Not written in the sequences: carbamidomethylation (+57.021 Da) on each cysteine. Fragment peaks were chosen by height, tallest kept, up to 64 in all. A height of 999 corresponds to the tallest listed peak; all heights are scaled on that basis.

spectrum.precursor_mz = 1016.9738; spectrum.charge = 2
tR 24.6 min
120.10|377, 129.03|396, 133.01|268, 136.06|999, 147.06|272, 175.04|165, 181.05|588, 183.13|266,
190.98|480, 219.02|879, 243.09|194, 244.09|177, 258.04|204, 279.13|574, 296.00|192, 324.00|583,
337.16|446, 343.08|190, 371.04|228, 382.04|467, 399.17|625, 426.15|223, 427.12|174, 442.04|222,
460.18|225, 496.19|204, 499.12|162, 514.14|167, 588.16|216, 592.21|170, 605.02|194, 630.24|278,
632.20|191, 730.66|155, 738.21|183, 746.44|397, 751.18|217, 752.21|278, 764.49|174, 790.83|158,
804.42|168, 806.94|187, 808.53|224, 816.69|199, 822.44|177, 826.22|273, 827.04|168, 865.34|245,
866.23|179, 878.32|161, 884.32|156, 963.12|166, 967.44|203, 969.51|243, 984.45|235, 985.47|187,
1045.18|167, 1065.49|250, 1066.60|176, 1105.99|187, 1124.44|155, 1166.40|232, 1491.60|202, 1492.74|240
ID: AFYCPIDTSLNYQQANK
Match probability: 0.99
Mods: only the fixed ones
Formula: C90H133N23O29S
Matched intensity: 40%
Bond coverage: 11 of 16
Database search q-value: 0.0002
Source protein: Integrator complex subunit 9 (IntS9, Q95TS5)
Protein's organism: Drosophila melanogaster
Observed mass: 2031.933 Da
Stretches of unproven order: A1-F2, P5-I6, S9-L10, Q14-N16
Peak identities: 120.10 F immonium; 129.03 y1-H2O; 136.06 Y immonium; 147.06 y1; 190.98 a2; 219.02 b2; 243.09 y2-H2O; 382.04 b3; 460.18 y4; 514.14 a4; 588.16 y5; 746.44 y13++; 751.18 y6; 752.21 b6; 826.22 y14++; 865.34 y7; 1065.49 y9; 1066.60 y9 isotope; 1166.40 y10; 1491.60 y13

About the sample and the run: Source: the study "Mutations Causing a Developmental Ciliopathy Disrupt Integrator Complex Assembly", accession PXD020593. The study's record names Drosophila melanogaster and Homo sapiens. Proteins were subjected to digestion with trypsin. Instrument | Orbitrap Fusion. Fragment masses are of low resolution, good to about 0.5 m/z.